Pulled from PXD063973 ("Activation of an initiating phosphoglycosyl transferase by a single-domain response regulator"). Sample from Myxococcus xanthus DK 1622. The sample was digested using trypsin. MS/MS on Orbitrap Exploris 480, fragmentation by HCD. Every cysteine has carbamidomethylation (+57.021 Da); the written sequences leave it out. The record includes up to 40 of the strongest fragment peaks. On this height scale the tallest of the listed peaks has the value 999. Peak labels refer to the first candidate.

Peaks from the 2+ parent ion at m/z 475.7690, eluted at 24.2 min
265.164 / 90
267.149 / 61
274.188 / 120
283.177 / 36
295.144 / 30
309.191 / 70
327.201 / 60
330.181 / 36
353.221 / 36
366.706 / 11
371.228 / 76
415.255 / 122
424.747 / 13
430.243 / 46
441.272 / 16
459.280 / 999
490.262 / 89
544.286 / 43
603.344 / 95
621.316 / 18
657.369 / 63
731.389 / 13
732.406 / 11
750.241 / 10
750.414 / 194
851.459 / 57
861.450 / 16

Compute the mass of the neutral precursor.
Neutral mass: 949.523 Da; formula: (m/z − 1.00728) × 2.

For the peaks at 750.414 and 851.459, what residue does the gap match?
Here the gap is 101.045, a match for threonine (T) with its residue mass of 101.048.

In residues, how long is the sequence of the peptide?
The peptide has 8 residues.

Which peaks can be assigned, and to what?
y2 +VR	274.19
y4 +TD	490.26
y5 +L	603.34
y6 +F	750.41
y7 +T	851.46
y6-H2O	732.41
y6-H2O++	366.71
b3-H2O	330.18

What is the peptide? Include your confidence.
VTFLTDVR
Estimated confidence: 99%
Alternatives: none

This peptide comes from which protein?
Aminopeptidase (MXAN_7158, Q1CWF2), residues 604 to 611.

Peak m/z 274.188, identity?
m/z 274.188 corresponds to y2, i.e. the last 2 residues (VR), charge 1+.